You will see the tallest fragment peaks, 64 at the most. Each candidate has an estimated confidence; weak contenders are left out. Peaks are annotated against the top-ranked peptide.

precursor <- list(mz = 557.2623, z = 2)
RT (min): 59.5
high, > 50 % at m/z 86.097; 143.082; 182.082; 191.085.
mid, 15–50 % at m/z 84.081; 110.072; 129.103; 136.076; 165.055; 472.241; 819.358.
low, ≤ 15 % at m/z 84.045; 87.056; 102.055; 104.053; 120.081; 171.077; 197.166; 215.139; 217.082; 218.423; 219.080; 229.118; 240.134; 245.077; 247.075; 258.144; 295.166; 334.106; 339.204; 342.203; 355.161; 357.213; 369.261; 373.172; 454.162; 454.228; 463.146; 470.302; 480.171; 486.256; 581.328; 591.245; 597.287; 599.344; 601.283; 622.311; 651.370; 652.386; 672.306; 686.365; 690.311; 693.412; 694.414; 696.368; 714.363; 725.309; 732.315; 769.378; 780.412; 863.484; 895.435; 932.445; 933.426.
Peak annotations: 182.08 -> y1+ +Y, 295.17 -> y2+ +L, 651.37 -> y5+ +KVE, 780.41 -> y6+ +E, 895.44 -> y7+ +D, 219.08 -> b2+ +SM, 334.11 -> b3+ +D, 463.15 -> b4+ +E, 591.25 -> b5+ +K, 690.31 -> b6+ +V, 819.36 -> b7+ +E, 932.45 -> b8+ +L, 672.31 -> b6-H2O+, 191.09 -> a2+, 217.08 -> int(DE-CO), 229.12 -> int(VE), 240.13 -> int(EK-H2O), 245.08 -> int(DE), 247.08 -> int(MD), 258.14 -> int(EK), 339.20 -> int(EKV-H2O), 342.20 -> int(VEL), 355.16 -> int(DEK-H2O), 357.21 -> int(EKV), 373.17 -> int(DEK), 472.24 -> int(DEKV), 486.26 -> int(EKVE), 84.05 -> E-H2O immonium, 84.08 -> K-NH3 immonium, 86.10 -> L/I immonium, 102.06 -> E immonium, 104.05 -> M immonium, 136.08 -> Y immonium
Candidate: SMDEKVELY
How sure: secure, 99%
Modified residues: none | Explained intensity: 59% | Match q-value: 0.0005 | Protein match: Cytochrome c oxidase subunit 4 isoform 1, mitochondrial (COX4I1, P13073)

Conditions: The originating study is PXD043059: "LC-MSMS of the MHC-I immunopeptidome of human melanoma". The sample was obtained from Homo sapiens. Conditions of this sample: extract: MHC class I immunoprecipitated peptides. Enzyme field: none; sample not digested. Instrument used: orbitrap.